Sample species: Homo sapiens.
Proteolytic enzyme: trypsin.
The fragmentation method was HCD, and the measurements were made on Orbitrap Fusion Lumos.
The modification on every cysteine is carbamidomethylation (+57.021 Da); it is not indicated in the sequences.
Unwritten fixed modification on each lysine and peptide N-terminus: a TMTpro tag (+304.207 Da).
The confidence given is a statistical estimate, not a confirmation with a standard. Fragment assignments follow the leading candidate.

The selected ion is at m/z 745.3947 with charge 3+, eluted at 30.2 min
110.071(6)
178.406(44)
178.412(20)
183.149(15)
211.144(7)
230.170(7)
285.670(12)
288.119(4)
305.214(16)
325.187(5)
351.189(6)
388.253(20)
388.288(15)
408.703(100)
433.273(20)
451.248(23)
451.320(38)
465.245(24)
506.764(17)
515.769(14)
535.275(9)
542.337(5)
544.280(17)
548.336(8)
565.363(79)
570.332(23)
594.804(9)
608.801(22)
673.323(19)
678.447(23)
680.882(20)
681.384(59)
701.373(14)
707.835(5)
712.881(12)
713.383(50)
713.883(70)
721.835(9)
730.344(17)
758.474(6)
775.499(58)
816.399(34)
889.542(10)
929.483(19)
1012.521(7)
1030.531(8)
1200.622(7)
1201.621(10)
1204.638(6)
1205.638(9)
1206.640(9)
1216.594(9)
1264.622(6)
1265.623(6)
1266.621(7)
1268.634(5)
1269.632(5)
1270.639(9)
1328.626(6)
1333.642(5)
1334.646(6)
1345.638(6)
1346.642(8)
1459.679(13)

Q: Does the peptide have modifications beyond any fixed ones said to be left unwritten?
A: No reportable modification.

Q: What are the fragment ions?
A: y1 +K 451.32; y2 +N 565.36; y3 +L 678.45; y4 +P 775.50; y4^2 388.25; y5 +N 889.54; b1 +Q 433.27; b2 +H 570.33; b2^2 285.67; b3 +M 701.37; b3^2 351.19; b4 +D 816.40; b4^2 408.70; b5 +I 929.48; b5^2 465.25; b6 +T 1030.53; b6^2 515.77; b7^2 +G 544.28; b8 +E 1216.59; b8^2 608.80; b9 +E 1345.64; b9^2 673.32; b10 +N 1459.68; b10^2 730.34; y2-NH3 548.34; y4-NH3 758.47; b6-H2O 1012.52; b6-H2O^2 506.76; b7-H2O^2 535.28; b10-NH3^2 721.84; a2 542.34; int(PL-CO) 183.15; int(PL) 211.14; int(TGE) 288.12; int(NPL) 325.19; H immonium 110.07; whole tag 305.21; b9 M+1 1346.64

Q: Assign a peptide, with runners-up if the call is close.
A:
  QHMDITGEENPLNK	99%

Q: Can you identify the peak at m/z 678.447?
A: Identity of m/z 678.447: y3 - the last 3 residues (LNK), charge 1+.

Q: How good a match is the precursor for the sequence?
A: Expected m/z 745.3959; deviation -1.6 ppm.

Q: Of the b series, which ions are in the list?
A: b1, b2, b3, b4, b5, b6, b7, b8, b9 and b10.

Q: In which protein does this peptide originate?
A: Aminopeptidase B (RNPEP, Q9H4A4), residues 381 to 394.